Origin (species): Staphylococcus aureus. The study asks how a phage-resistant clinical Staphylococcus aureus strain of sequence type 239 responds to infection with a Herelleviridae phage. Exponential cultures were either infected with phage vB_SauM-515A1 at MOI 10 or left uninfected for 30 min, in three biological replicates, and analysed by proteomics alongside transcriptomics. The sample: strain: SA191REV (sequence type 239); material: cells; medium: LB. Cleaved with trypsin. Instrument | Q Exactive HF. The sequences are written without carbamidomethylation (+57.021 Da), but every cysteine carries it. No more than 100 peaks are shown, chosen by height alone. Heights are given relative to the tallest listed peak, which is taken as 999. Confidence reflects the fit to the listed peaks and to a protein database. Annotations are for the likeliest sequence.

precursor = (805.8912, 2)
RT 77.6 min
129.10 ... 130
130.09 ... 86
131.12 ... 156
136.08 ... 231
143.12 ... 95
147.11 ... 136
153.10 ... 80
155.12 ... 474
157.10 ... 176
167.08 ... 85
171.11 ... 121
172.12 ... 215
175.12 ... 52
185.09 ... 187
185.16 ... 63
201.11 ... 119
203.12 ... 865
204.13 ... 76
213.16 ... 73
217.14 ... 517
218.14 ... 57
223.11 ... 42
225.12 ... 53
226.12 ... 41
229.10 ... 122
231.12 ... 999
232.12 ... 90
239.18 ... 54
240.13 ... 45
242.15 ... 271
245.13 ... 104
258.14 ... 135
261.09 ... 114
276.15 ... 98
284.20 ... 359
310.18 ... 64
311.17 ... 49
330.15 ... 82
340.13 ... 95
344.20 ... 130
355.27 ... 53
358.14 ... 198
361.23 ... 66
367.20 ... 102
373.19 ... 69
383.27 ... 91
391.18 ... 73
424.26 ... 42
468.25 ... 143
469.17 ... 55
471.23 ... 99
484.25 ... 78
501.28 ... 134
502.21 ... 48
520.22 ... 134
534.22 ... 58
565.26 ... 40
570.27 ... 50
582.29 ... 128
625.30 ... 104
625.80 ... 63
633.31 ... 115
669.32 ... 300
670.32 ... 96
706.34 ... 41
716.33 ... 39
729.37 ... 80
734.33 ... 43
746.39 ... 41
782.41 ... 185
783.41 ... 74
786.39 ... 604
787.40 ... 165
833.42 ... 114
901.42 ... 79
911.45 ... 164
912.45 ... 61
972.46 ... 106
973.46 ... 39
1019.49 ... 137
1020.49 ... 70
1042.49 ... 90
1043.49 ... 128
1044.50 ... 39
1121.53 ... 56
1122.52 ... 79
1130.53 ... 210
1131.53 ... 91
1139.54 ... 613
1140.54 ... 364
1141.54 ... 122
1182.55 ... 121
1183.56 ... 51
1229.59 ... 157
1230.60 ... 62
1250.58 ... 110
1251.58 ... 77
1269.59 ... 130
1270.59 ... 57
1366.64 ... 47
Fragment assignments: {"217.14": "a2", "136.08": "imm(Y)", "1019.49": "y9", "147.11": "y1", "258.14": "y2-H2O", "520.22": "y4", "1269.59": "y11", "129.10": "y1-H2O", "1182.55": "y10", "633.31": "y5", "833.42": "y7", "245.13": "b2", "276.15": "y2", "130.09": "y1-NH3", "729.37": "y6-NH3", "391.18": "y3", "1020.49": "y9 isotope", "218.14": "a2 isotope", "1270.59": "y11 isotope", "1183.56": "y10 isotope", "502.21": "y4-H2O", "1366.64": "y12", "746.39": "y6"}
Top candidate: MIPSYGESLIEDEK
Reliability: 90%
PTMs: none | Molecular formula: C70H111N15O26S | Theoretical neutral mass: 1609.7545 Da | Error: +8.3 ppm | Share of listed intensity explained: 19% | Bond coverage: 11 of 13